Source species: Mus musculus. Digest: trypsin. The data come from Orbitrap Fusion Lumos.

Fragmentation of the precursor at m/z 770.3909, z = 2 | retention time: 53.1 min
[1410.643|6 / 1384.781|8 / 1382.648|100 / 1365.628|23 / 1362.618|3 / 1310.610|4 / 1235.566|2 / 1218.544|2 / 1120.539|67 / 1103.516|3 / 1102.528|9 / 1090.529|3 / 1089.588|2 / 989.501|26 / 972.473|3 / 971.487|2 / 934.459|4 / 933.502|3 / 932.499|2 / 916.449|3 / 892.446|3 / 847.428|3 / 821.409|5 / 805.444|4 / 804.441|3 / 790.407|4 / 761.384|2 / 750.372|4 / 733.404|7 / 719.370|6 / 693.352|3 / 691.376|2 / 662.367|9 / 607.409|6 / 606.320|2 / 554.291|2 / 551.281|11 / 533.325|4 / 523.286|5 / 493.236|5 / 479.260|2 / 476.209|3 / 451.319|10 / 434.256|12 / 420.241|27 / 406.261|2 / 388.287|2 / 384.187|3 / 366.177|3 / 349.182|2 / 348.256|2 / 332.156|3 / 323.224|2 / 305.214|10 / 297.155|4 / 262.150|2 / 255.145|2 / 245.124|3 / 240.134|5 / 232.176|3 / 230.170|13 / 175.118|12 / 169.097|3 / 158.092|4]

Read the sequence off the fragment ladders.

The precursor appears at m/z 770.3909 with charge 2+; its neutral mass is 1538.767 Da.

y ions: C-terminus first, starting mass water plus a proton (19.018):
y1 175.118: +156.100 = R
y2 262.150: +87.032 = S
y3 349.182: +87.032 = S
y5 493.236: +144.054 = a gap that may be G + S (this step gives no order)
y6 606.320: +113.084 = L/I
y7 693.352: +87.032 = S
y8 750.372: +57.020 = G
y9 821.409: +71.037 = A
y10 892.446: +71.037 = A
y11 989.501: +97.055 = P
y12 1120.539: +131.038 = M
From the end of the y ladder to the whole peptide (MH+): 419.24 = D with the terminal +304.21

Here is the b series, read from the N-terminus and starting from a proton (1.007):
b1 420.241: +419.234 = D with the terminal +304.21
b2 551.281: +131.040 = M
b4 719.370: +168.089 = a gap that may be A + P (this step gives no order)
b5 790.407: +71.037 = A
b6 847.428: +57.021 = G
b7 934.459: +87.031 = S

Partial sequence: [+304.2071]-DMPAAGSL<144.054>SSR. Each L may be isoleucine.

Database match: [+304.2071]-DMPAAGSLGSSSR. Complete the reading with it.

The gap of 144.054 is GS, calculated 144.053.
Whole peptide: calculated 1538.768 Da, measured 1538.767.

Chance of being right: 99%
Explained peaks: 175.118 -> y1, 262.150 -> y2, 349.182 -> y3, 493.236 -> y5, 606.320 -> y6, 693.352 -> y7, 750.372 -> y8, 821.409 -> y9, 892.446 -> y10, 989.501 -> y11, 1120.539 -> y12, 420.241 -> b1, 551.281 -> b2, 719.370 -> b4, 790.407 -> b5, 847.428 -> b6, 934.459 -> b7, 158.092 -> y1-NH3, 245.124 -> y2-NH3, 332.156 -> y3-NH3, 476.209 -> y5-NH3, 971.487 -> y11-H2O, 972.473 -> y11-NH3, 1102.528 -> y12-H2O, 1103.516 -> y12-NH3, 916.449 -> b7-H2O, 523.286 -> a2, 691.376 -> a4, 761.384 -> parent-H2O 2+, 169.097 -> int. PA, 240.134 -> int. PAA, 297.155 -> int. PAAG, 384.187 -> int. PAAGS, 305.214 -> cleaved tag
Probable co-eluting peptide: [+304.2071]-EVEAAQGVK[+304.2071], charge 2, m/z 769.96; its peaks: 451.319 -> y1, 533.325 -> b2, 607.409 -> y3, 662.367 -> b3, 733.404 -> b4, 804.441 -> b5, 932.499 -> b6